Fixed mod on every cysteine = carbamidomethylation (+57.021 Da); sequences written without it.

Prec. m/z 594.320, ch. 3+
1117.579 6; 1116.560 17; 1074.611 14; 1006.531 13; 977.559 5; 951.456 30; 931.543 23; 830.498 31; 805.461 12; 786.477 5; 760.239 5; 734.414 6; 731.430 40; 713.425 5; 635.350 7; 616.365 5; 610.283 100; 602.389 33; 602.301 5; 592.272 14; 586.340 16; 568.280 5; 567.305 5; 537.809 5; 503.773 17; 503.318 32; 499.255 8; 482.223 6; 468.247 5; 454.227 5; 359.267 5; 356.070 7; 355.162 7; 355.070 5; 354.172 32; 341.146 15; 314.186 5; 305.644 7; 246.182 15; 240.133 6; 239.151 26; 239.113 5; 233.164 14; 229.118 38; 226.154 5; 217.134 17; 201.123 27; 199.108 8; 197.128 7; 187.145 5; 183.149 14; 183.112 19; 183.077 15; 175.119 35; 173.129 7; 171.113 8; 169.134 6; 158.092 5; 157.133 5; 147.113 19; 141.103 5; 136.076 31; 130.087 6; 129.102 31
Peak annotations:
mz,ion
147.11,y1 +K
246.18,y2 +V
359.27,y3 +I
503.32,y5 +GS
602.39,y6 +V
731.43,y7 +E
830.50,y8 +V
977.56,y9 +F
1074.61,y10 +P
537.81,y10^2
586.34,y11^2 +P
199.11,b2 +TP
482.22,b5 +APD
610.28,b6 +Q
951.46,b9 +PPF
129.10,y1-H2O
130.09,y1-NH3
713.43,y7-H2O
592.27,b6-H2O
171.11,a2
454.23,a5
173.13,int SI-CO
183.11,int SI-H2O
201.12,int SI
229.12,int VE
341.15,int PDQ
Candidate: TPAPDQPPFVEVGSIVK 0.99
Modified residues: none
Formula: C82H129N19O25
Matched intensity: 57%
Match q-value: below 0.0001
From protein: Biotin carboxyl carrier protein of acetyl-CoA carboxylase (accB, Q1D0B8)
Species: Myxococcus xanthus
Precursor neutral mass: 1779.938 Da
Order taken from the database: T1-P2, A3-D5, G13-S14

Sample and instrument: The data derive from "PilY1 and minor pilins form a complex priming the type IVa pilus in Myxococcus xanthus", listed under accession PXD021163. The sample was prepared from Myxococcus xanthus DK 1622. Sample conditions: strain: DK1622 derivative. The digest was prepared with trypsin. Instrument of acquisition: Q Exactive.